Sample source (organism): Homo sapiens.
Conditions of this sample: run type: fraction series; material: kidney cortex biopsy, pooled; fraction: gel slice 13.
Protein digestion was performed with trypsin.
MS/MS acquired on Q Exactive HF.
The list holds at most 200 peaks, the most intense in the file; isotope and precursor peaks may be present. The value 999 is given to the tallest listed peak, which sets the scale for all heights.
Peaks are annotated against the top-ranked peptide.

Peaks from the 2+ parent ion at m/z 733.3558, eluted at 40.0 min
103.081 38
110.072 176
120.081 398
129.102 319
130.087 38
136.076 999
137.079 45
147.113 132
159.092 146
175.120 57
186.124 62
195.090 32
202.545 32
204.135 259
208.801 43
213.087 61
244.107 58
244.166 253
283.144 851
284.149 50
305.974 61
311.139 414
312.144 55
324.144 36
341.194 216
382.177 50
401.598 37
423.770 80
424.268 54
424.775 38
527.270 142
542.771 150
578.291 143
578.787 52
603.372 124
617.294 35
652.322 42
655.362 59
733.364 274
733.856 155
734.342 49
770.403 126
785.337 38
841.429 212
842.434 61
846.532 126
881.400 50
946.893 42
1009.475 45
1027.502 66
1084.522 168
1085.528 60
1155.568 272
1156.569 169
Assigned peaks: 147.113 y1 +K; 204.135 y2 +G; 341.194 y3 +H; 527.270 y4 +W; 655.362 y5 +K; 770.403 y6 +D; 841.429 y7 +A; 1027.502 y8 +W; 1084.522 y9 +G; 542.771 y9(2+); 1155.568 y10 +A; 578.291 y10(2+); 311.139 b2 +YF; 382.177 b3 +A; 129.102 y1-H2O; 130.087 y1-NH3; 186.124 y2-H2O; 283.144 a2; 195.090 HG internal; 244.107 GW internal; 324.144 WH internal; 110.072 imm. H; 120.081 imm. F; 136.076 imm. Y; 159.092 imm. W; 137.079 imm. Y 13C; 284.149 a2 13C; 312.144 b2 13C; 578.787 y10(2+) 13C; 842.434 y7 13C; 1085.528 y9 13C; 1156.569 y10 13C
Best hit: YFAGWADKWHGK
Certainty: 0.99
Runners-up: none
Formula: C72H92N18O16
Calculated mass: 1464.6939 Da
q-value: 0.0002
Residues the ladder does not order: Y1-F2